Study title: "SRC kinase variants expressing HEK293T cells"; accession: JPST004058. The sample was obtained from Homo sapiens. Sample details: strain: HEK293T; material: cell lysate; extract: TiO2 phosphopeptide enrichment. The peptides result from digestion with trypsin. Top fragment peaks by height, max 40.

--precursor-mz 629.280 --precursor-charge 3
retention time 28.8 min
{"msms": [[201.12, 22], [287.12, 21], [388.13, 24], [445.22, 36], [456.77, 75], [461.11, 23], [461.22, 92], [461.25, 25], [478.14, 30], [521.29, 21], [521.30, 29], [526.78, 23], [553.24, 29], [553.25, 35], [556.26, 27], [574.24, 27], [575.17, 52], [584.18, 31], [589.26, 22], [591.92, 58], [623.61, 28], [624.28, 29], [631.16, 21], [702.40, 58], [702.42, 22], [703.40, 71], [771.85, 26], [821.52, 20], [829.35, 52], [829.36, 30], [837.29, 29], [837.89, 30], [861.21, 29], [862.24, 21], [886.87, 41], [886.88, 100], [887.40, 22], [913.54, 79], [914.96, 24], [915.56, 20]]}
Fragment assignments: y(4)+ 461.22, y(6)+ +LK 702.40, y(8)++ +PI 456.77, y(9)++ +E 521.29, y(12)++ +Y(+79.97)EE 771.85, y(13)++ +D 829.36, y(14)++ +D 886.87, a(2)+ 201.12, p-NH3+++ 623.61
Sequence: IDDY(+79.97)EEEPILKPGC(+57.02)K
Confidence in the match: 0.99
Close rivals: none in contention
Modifications: phosphorylation on Y4 and carbamidomethylation on C14 | Elemental formula: C79H125N18O31PS | Calculated mass: 1884.8216 Da | Cleavages seen: 7 of 14 | Protein: Ubiquitin carboxyl-terminal hydrolase 34 (USP34, Q70CQ2) | Location: 1718-1732 | Species: Homo sapiens | Order not shown by the fragments: Y4-E6, P8-I9, L10-K11, P12-K15